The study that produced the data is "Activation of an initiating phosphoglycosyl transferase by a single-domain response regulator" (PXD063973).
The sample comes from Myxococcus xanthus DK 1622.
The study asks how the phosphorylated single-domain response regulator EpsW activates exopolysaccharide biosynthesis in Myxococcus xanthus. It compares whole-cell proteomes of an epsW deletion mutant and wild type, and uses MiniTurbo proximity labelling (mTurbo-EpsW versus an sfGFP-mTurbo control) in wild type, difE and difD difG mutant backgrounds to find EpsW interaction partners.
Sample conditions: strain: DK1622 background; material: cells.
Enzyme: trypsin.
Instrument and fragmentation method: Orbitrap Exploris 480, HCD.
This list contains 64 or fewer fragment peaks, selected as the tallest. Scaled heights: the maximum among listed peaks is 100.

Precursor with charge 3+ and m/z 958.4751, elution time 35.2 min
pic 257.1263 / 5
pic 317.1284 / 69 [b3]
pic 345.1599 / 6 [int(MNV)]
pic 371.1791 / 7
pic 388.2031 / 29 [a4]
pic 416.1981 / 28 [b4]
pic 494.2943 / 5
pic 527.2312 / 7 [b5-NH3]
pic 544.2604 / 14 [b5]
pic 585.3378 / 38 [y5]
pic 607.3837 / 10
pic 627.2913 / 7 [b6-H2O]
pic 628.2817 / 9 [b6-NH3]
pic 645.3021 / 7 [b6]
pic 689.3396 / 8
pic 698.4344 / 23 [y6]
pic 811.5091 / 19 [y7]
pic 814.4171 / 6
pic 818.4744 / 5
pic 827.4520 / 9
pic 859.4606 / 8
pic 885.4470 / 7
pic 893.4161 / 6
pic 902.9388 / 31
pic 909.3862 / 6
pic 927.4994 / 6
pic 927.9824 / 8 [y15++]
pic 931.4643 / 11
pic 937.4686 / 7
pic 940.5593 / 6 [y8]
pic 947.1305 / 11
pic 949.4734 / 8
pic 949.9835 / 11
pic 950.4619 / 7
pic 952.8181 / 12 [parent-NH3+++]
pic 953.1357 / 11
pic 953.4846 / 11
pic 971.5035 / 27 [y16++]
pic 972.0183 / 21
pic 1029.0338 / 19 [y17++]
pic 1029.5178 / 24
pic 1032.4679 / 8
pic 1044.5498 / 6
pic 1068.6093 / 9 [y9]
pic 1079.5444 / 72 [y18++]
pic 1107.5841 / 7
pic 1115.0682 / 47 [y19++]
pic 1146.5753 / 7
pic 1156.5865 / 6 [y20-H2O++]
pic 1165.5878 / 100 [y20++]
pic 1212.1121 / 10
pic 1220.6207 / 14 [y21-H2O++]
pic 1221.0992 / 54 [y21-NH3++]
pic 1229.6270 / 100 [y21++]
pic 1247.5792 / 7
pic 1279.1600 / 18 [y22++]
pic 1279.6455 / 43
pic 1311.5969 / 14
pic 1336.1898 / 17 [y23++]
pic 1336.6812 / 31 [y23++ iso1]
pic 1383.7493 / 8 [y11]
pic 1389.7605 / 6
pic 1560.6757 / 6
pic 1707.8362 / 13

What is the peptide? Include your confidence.
* AMNVQTATDSSDRIWEQEILPALER (confidence 99%)